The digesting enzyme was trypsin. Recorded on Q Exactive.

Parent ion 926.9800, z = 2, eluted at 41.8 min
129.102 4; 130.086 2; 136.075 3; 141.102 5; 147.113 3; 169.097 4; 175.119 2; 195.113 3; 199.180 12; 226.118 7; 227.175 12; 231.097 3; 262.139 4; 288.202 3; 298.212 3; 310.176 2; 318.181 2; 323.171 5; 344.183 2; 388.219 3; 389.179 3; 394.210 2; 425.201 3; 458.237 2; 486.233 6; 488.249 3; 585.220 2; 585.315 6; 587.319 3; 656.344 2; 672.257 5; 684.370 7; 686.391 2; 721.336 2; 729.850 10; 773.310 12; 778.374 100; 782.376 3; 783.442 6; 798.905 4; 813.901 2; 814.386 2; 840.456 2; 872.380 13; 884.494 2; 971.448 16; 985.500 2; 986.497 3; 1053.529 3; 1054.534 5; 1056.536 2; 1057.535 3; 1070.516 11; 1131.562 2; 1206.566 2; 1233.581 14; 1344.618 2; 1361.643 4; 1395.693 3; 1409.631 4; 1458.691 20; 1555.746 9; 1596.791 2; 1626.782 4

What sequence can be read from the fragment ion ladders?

The 2+ precursor at m/z 926.9800 corresponds to a neutral mass of 1851.945 Da.

Reading from the C-terminal end, the y series starts at water plus a proton (19.018):
y1 147.113: +128.095 = K
y2 262.139: +115.026 = D
y3 425.201: +163.062 = Y
y(n) 773.310: +348.109 = an open gap
y(n) 872.380: +99.070 = V
y(n) 971.448: +99.068 = V
y(n) 1070.516: +99.068 = V
y(n) 1233.581: +163.065 = Y
y(n) 1361.643: +128.062 = Q
y(n) 1458.691: +97.048 = P
y(n) 1555.746: +97.055 = P
y(n) 1626.782: +71.036 = A
Beyond the last y ion, up to the whole peptide (MH+): 226.17 = possibly L/I + L/I

With a proton (1.007) as the starting point, the b ladder from the N-terminus reads:
b2 227.175: +226.168 = possibly L/I + L/I
b3 298.212: +71.037 = A
b(n) 783.442: +485.230 = an open gap

These steps get as far as <gap 226.168>APPQYVVV<gap 348.109>YDK, leaving the gaps open.

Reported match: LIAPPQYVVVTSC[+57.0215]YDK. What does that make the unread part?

226.168 = LI (calculated 226.168)
348.109 = TSC[+57.0215] (calculated 348.110)
Peptide mass: 1851.944 Da (calculated).

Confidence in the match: 0.99
Fragment matches: 129.102 (y(1)-H2O) | 130.086 (y(1)-NH3) | 136.075 (imm. Y) | 141.102 (int AP-CO) | 147.113 (y(1)) | 169.097 (int AP) | 195.113 (int PP) | 199.180 (a(2)) | 226.118 (int PQ) | 227.175 (b(2)) | 262.139 (y(2)) | 298.212 (b(3)) | 323.171 (int PPQ) | 389.179 (int PQY) | 394.210 (int APPQ) | 425.201 (y(3)) | 486.233 (y(8)++) | 488.249 (int PQYV) | 587.319 (int PQYVV) | 684.370 (int PPQYVV) | 686.391 (int PQYVVV) | 721.336 (y(12)-NH3++) | 729.850 (y(12)++) | 773.310 (y(6)) | 778.374 (y(13)++) | 783.442 (b(7)) | 813.901 (y(14)++) | 872.380 (y(7)) | 971.448 (y(8)) | 1070.516 (y(9)) | 1233.581 (y(10)) | 1344.618 (y(11)-NH3) | 1361.643 (y(11)) | 1458.691 (y(12)) | 1555.746 (y(13)) | 1626.782 (y(14))